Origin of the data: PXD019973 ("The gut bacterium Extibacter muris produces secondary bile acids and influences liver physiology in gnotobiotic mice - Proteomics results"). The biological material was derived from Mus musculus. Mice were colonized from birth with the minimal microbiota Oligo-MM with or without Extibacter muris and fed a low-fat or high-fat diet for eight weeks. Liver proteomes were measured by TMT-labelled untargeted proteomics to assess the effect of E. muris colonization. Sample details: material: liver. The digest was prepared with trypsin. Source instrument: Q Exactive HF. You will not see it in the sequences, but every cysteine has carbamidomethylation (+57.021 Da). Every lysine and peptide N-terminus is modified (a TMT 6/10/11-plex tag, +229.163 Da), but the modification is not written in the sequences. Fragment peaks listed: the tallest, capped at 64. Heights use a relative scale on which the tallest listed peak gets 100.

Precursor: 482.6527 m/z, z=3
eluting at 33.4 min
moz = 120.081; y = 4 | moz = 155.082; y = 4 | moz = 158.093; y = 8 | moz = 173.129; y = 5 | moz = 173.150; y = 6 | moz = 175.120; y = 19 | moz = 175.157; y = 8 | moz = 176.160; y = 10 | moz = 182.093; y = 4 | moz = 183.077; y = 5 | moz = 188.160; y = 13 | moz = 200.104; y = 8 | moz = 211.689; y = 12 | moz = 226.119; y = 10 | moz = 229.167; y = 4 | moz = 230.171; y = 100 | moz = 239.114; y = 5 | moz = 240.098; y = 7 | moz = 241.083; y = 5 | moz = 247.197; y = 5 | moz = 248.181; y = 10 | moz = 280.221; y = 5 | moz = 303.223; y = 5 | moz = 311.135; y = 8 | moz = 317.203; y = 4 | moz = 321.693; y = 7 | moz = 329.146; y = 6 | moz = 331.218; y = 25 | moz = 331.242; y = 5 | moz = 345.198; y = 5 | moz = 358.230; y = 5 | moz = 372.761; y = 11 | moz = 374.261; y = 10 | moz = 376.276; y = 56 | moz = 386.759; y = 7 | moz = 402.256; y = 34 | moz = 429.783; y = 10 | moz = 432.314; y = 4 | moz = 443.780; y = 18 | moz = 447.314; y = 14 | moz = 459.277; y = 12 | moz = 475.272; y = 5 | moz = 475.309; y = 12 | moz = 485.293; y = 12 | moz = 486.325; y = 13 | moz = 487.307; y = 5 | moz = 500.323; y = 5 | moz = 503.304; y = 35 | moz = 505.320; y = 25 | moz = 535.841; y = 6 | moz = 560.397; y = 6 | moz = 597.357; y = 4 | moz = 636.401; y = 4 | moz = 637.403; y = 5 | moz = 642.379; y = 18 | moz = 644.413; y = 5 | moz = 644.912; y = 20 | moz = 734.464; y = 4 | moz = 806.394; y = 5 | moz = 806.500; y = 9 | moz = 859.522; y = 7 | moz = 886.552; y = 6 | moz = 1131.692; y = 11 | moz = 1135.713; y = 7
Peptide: KGQNLAK
Estimated confidence: near certain
Alternative assignments: none
Mods: only the fixed ones
Formula: C56[13C]12H119N14[15N]3O16
Theoretical neutral mass: 1444.9334 Da
Precursor error: +2.0 ppm
Matched intensity: 31%
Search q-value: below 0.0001
Taxon: Mus musculus
Measured neutral mass: 1444.936 Da
Residues whose order the peaks leave open: G2-Q3
Fragment ions: 230.171 is tag ion; 376.276 is y1; 443.780 is b4++; 447.314 is y2; 386.759 is b3++; 859.522 is y6; 560.397 is y3; 886.552 is b4; 535.841 is b6++; 500.323 is b5++